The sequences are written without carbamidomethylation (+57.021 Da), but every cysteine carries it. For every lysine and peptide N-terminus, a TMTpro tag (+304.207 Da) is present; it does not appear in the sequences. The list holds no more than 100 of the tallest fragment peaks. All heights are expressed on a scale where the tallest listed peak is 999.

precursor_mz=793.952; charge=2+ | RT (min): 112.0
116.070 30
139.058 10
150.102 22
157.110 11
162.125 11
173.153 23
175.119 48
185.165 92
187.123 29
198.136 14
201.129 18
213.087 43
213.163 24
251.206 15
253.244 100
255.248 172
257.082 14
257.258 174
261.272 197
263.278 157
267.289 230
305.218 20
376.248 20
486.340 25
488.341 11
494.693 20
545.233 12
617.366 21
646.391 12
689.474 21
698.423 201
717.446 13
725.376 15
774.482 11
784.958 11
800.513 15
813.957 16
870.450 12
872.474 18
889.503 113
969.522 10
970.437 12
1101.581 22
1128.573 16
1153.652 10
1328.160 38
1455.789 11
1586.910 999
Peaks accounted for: 175.119: y1 +R, 486.340: y4 +VLV, 698.423: y6 +PD, 1153.652: y11, 717.446: b4, 774.482: b5 +G, 889.503: b6 +D, 1101.581: b8 +PD, 157.110: y1-H2O, 784.958: prec-H2O++, 1586.910: prec, 305.218: cleaved tag
Peptide call: EVLAGDPDVLVR, very likely, 90%
Formula: C64[13C]7H120N16[15N]2O22 | Matched intensity: 47% | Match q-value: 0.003 | Precursor neutral mass: 1585.889 Da

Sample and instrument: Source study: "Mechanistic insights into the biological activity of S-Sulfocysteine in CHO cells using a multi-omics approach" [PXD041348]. Sampled organism(s): Cricetulus griseus. Recorded for this sample: run type: fraction series; strain: CHO-K1 GS; material: cells; extract: tryptic peptides, high pH reversed-phase fraction; fraction: fraction 1. The digestion used trypsin. The experiment used timsTOF Pro as its mass spectrometer.